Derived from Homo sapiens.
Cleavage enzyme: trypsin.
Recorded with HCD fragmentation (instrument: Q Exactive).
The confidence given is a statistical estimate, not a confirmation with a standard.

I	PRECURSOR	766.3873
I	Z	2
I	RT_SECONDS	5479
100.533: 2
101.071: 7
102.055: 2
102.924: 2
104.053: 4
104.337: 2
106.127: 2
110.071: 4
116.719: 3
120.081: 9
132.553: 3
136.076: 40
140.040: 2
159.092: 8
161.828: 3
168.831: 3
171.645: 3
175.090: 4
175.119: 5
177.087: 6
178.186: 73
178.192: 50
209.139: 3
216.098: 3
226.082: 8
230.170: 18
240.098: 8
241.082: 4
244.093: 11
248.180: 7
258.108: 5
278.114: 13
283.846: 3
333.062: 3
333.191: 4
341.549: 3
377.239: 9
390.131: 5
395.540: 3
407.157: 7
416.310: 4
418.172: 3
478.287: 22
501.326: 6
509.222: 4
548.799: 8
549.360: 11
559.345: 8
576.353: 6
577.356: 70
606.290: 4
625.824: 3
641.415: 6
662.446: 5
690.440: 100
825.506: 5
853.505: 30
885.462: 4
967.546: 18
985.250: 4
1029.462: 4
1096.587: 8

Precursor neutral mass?
1530.760 Da; that is (m/z − 1.00728) times 2.

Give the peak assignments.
[(177.09, "y2 +AS"), (377.24, "b1 +[TMT6plex]-F"), (478.29, "b2 +T"), (577.36, "b3 +V"), (690.44, "b4 +I"), (853.51, "b5 +Y"), (967.55, "b6 +N"), (1096.59, "b7 +E"), (418.17, "y4-H2O"), (559.35, "b3-H2O"), (549.36, "a3"), (662.45, "a4"), (825.51, "a5"), (216.10, "int NE-CO"), (226.08, "int NE-H2O"), (240.10, "int EQ-H2O"), (244.09, "int NE"), (258.11, "int EQ"), (278.11, "int YN"), (407.16, "int YNE"), (101.07, "immonium Q"), (102.06, "immonium E"), (104.05, "immonium M"), (120.08, "immonium F"), (136.08, "immonium Y"), (230.17, "tag ion")]

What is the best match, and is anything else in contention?
* [TMT6plex]-FTVIYNEQMAS (confident)

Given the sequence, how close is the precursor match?
Compared with the calculated m/z (766.3868), the error amounts to +0.6 ppm.

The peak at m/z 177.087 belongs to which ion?
The m/z 177.087 peak is y2, meaning the last 2 residues (AS), charge 1+.

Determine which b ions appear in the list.
b1, b2, b3, b4, b5, b6 and b7.